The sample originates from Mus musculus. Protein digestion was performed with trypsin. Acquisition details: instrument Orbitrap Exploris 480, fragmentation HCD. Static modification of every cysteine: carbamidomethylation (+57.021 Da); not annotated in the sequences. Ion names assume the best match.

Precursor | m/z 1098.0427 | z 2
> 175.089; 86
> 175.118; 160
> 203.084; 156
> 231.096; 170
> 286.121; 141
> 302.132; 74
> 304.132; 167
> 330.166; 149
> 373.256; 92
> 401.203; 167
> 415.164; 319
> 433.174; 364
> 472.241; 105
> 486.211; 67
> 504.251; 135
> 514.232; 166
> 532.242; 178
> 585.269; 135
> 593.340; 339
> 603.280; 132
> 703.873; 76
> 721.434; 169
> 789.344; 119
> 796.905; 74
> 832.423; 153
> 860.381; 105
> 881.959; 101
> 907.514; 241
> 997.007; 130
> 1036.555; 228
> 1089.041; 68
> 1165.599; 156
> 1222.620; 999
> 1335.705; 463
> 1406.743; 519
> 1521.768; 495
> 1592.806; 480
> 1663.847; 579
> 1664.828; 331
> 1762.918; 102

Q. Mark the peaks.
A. {"175.089": "a2", "175.118": "y1", "203.084": "b2", "231.096": "internal TE", "286.121": "b3-H2O", "302.132": "internal ATE", "304.132": "b3", "330.166": "internal TEV", "373.256": "y3", "401.203": "internal ATEV", "415.164": "b4-H2O", "433.174": "b4", "504.251": "a5", "514.232": "b5-H2O", "532.242": "b5", "585.269": "b6-H2O", "593.340": "y5", "603.280": "b6", "703.873": "y12^2", "721.434": "y6", "789.344": "b8", "796.905": "y14^2", "832.423": "y15^2", "860.381": "b9", "881.959": "y16^2", "907.514": "y7", "997.007": "y18^2", "1036.555": "y8", "1089.041": "p-H2O^2", "1165.599": "y9", "1222.620": "y10", "1335.705": "y11", "1406.743": "y12", "1521.768": "y13", "1592.806": "y14", "1663.847": "y15", "1762.918": "y16"}

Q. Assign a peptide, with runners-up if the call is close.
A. MATEVAADALGEEWKGYVVR (confidence 99%)

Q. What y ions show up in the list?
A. y1, y3, y5, y6, y7, y8, y9, y10, y11, y12, y13, y14, y15, y16 and y18.

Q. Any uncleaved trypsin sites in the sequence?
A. It contains 1, located after K15.

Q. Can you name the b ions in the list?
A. b2, b3, b4, b5, b6, b8 and b9.